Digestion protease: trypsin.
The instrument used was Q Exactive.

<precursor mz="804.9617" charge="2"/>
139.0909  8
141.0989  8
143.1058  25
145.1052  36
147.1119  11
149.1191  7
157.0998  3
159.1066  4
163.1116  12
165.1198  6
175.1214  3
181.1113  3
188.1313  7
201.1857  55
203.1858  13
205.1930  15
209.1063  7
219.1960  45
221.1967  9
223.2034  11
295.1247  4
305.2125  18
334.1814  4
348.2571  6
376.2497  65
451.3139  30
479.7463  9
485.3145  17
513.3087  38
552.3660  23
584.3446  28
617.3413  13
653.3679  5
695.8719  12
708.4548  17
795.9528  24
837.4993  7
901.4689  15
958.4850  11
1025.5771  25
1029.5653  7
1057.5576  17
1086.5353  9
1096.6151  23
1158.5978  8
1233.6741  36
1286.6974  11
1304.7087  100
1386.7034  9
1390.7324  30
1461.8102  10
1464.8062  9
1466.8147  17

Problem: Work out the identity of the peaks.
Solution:
| m/z | ion |
|---|---|
| 305.2125 | intact tag |
| 348.2571 | a1 |
| 376.2497 | b1 |
| 451.3139 | y1 |
| 479.7463 | b7^2+ |
| 485.3145 | a2 |
| 513.3087 | b2 |
| 552.3660 | y2 |
| 584.3446 | b3 |
| 617.3413 | y9^2+ |
| 653.3679 | b4-H2O |
| 708.4548 | y4 |
| 795.9528 | prec-H2O^2+ |
| 837.4993 | y5 |
| 901.4689 | b6 |
| 958.4850 | b7 |
| 1025.5771 | y7 |
| 1029.5653 | a8 |
| 1057.5576 | b8 |
| 1096.6151 | y8 |
| 1158.5978 | b9 |
| 1233.6741 | y9 |

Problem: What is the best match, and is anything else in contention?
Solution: [iTRAQ8plex]-AHASTEGVTK[iTRAQ8plex]
P(correct): 99%

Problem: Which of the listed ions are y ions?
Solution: y1, y2, y4, y5, y7, y8 and y9.

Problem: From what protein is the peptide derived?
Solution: Phosphoglycerate kinase (Lalb_Chr25g0284531, A0A6A4MZ63, Lupinus albus), residues 234 to 243; it is shared, with other genes numbering 1.

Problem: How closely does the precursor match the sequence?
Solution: A theoretical m/z of 804.9619 puts the error at -0.2 ppm.